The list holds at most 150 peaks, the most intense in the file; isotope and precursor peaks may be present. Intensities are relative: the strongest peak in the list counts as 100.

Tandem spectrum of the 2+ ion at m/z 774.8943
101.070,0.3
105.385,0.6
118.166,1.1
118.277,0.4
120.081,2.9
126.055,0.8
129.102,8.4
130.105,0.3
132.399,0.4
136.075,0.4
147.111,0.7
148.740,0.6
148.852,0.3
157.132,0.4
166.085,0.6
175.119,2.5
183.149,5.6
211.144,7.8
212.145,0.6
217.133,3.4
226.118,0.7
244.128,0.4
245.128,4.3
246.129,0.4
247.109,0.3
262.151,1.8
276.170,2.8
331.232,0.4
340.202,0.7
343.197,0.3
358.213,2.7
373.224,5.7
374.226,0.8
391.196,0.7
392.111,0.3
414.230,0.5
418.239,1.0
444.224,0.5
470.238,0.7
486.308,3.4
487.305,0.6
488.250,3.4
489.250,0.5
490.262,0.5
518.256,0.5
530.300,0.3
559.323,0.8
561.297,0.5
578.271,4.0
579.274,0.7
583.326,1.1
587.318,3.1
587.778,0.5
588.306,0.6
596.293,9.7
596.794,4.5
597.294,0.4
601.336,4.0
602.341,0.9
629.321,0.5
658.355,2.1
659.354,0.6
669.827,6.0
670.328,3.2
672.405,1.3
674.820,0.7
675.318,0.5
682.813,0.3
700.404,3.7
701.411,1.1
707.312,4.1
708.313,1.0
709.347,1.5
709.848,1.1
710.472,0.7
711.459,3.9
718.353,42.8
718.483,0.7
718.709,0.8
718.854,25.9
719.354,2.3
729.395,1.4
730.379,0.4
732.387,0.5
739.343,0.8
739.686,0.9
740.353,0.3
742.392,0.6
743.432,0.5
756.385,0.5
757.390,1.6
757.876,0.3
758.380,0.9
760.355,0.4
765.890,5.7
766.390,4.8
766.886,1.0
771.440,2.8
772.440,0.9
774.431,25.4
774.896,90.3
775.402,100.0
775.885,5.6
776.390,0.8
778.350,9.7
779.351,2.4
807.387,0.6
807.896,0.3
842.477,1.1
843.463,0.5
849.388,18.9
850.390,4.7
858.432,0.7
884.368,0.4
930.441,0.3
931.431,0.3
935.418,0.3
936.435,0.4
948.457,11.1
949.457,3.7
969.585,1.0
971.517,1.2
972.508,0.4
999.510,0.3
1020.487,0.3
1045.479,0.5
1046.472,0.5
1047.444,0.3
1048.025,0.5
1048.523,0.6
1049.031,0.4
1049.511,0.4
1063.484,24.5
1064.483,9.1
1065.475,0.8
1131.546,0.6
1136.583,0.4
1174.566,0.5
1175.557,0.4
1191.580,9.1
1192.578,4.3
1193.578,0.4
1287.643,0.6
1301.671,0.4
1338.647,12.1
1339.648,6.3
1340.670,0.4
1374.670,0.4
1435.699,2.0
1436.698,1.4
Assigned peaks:
ion	m/z
y1	175.119
y2	262.151
y4	418.239
y5	578.271
y6	707.312
y7	778.350
y8	849.388
y9	948.457
y10	1063.484
y11	1191.580
y11^2+	596.293
y12	1338.647
y12^2+	669.827
y13	1435.699
y13^2+	718.353
b2	211.144
b3	358.213
b4	486.308
b5	601.336
b6	700.404
b7	771.440
b8	842.477
b9	971.517
b10	1131.546
b12	1287.643
b13	1374.670
y2-NH3	245.128
y9-H2O	930.441
y9-NH3	931.431
y10-H2O	1045.479
y11-NH3^2+	587.778
y13-H2O^2+	709.347
b3-H2O	340.202
b5-H2O	583.326
a2	183.149
a6	672.405
precursor-H2O^2+	765.890
precursor^2+	774.896
internal-KD	244.128
internal-FK	276.170
internal-KDV	343.197
internal-PFK	373.224
internal-FKD	391.196
internal-PFKD	488.250
internal-FKDV	490.262
internal-PFKDV	587.318
internal-PFKDVA	658.355
F immonium	120.081
b2 isotope	212.145
y2-NH3 isotope	246.129
internal-PFK isotope	374.226
internal-PFKD isotope	489.250
y5 isotope	579.274
y11^2+ isotope	596.794
y11^2+ 2nd isotope	597.294
b5 isotope	602.341
internal-PFKDVA isotope	659.354
y12^2+ isotope	670.328
b6 isotope	701.411
y6 isotope	708.313
y13-H2O^2+ isotope	709.848
y13^2+ isotope	718.854
y13^2+ 2nd isotope	719.354
precursor-H2O^2+ isotope	766.390
precursor-H2O^2+ 2nd isotope	766.886
b7 isotope	772.440
precursor^2+ isotope	775.402
y7 isotope	779.351
y8 isotope	850.390
y9 isotope	949.457
y10 isotope	1064.483
y11 isotope	1192.578
y11 2nd isotope	1193.578
y12 isotope	1339.648
y13 isotope	1436.698
Best candidate: IPFKDVAAEC[Carbamidomethyl]GVSR
Confidence: very high
Mods: carbamidomethylation on C10
Calculated mass: 1547.7766 Da
Precursor error: -1.7 ppm
Intensity explained: 86%

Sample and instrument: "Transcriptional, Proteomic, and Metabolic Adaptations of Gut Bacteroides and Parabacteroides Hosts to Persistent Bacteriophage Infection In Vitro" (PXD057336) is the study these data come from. Enzymatic digestion was performed using trypsin. The instrument was Orbitrap Exploris 480, and the fragmentation method was HCD.